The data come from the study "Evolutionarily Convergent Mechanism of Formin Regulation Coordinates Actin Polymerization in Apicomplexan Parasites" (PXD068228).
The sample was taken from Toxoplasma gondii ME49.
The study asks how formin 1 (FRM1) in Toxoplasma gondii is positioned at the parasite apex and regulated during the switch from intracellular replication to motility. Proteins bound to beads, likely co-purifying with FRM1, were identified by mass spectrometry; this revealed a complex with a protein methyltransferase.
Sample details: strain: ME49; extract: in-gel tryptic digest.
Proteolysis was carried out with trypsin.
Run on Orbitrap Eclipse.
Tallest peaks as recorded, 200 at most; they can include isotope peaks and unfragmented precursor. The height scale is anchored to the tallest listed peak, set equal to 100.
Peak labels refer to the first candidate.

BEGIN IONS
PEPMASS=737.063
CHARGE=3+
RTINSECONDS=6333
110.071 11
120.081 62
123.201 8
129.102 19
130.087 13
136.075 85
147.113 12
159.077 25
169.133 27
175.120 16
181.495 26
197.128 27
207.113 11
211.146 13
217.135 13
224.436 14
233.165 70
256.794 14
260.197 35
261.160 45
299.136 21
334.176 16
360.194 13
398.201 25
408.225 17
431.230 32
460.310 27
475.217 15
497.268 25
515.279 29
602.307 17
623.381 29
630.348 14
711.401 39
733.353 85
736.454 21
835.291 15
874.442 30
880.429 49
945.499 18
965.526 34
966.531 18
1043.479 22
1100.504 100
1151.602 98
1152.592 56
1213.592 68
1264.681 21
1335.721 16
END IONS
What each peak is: 147.113 y1, 260.197 y2, 460.310 y4, 623.381 y5, 965.526 y8, 1151.602 y10, 1264.681 y11, 1335.721 y12, 159.077 b2, 515.279 b6, 711.401 b8, 945.499 b10, 129.102 y1-H2O, 130.087 y1-NH3, 299.136 b4-H2O, 398.201 b5-H2O, 497.268 b6-H2O, 334.176 internal-VYA, 360.194 internal-PVY, 431.230 internal-PVYA, 136.075 immonium Y, 966.531 y8 isotope
Best match: TGASVVPVYALGENDLYTVLK - secure
Modified residues: none; Molecular formula: C101H161N23O32; Share of listed intensity explained: 43%; Bonds covered: 11 of 20; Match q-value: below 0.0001; Protein's organism: Toxoplasma gondii; Measured neutral mass: 2208.167 Da; Stretches of unproven order: T1-G2, A3-V6, P7-V8, G12-E13, N14-L16, T18-V19